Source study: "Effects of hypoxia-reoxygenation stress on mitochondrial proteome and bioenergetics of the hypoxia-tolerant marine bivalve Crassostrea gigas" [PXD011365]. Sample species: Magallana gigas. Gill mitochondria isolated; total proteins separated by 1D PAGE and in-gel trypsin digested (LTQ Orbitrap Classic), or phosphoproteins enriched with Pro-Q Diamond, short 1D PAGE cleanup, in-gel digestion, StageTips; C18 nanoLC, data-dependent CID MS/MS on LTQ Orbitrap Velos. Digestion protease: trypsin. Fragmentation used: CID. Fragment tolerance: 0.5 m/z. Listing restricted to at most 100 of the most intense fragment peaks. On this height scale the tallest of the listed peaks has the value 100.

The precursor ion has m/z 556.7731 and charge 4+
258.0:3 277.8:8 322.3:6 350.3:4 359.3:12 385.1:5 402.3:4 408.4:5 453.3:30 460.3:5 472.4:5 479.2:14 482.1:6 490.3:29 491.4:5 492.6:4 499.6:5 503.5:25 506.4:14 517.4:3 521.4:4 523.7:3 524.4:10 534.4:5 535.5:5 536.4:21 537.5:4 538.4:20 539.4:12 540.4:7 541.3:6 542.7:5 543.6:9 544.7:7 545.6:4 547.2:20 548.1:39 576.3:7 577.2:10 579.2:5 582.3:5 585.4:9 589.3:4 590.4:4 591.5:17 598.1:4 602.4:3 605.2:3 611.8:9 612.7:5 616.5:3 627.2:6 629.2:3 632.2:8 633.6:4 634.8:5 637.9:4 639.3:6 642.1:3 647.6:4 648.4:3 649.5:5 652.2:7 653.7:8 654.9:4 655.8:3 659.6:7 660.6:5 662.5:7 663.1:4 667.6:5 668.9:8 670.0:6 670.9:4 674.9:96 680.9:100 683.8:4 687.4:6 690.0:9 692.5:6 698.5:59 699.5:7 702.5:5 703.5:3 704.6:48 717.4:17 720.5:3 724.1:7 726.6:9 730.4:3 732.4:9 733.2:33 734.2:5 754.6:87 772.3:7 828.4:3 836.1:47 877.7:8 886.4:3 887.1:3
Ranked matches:
1) IAGASEKDIVHSGLEYTMM[Oxidation]R: 0.65
2) IAGASEKDIVHSGLEYTM[Oxidation]MR: 0.30
The fragments leave the site open.
Measured neutral mass: 2223.063 Da
Explained peaks, assuming the first: 359.3 -> y5^2, 453.3 -> y3, 503.5 -> b15^3, 591.5 -> b17^3, 611.8 -> y10-H2O^2, 680.9 -> y18^3 or b14-H2O^2, 690.0 -> b14^2, 704.6 -> y19^3, 717.4 -> y5, 754.6 -> b15^2, 772.3 -> b8, 836.1 -> b16^2, 877.7 -> b17-H2O^2